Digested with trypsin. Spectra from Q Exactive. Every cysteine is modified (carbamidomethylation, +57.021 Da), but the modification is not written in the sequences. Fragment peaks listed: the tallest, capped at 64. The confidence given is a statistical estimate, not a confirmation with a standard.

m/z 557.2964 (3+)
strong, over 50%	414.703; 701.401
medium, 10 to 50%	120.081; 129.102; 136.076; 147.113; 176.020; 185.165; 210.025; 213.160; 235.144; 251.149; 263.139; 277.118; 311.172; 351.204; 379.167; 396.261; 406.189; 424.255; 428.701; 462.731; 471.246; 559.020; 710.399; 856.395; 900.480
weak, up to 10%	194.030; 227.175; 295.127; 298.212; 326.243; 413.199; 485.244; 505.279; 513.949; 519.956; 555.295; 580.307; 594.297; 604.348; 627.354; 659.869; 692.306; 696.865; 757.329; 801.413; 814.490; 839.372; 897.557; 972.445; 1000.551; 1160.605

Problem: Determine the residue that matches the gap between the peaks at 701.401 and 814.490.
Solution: That is a gap of 113.089, so it matches leucine or isoleucine (L/I) (residue mass 113.084).

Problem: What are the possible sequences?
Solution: FDKHDNVIPVNIMK, probability 99%

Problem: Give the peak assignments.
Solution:
701.40: y6
428.70: b7^2
311.17: int(PVN)
856.40: b7
424.26: int(NVIP)
120.08: immonium F
147.11: y1
379.17: b6^2
351.20: y6^2
129.10: y1-18
505.28: y4
839.37: b7-17
757.33: b6
604.35: y5
814.49: y7
555.30: int(PVNIM)
696.87: b12^2
485.24: b8^2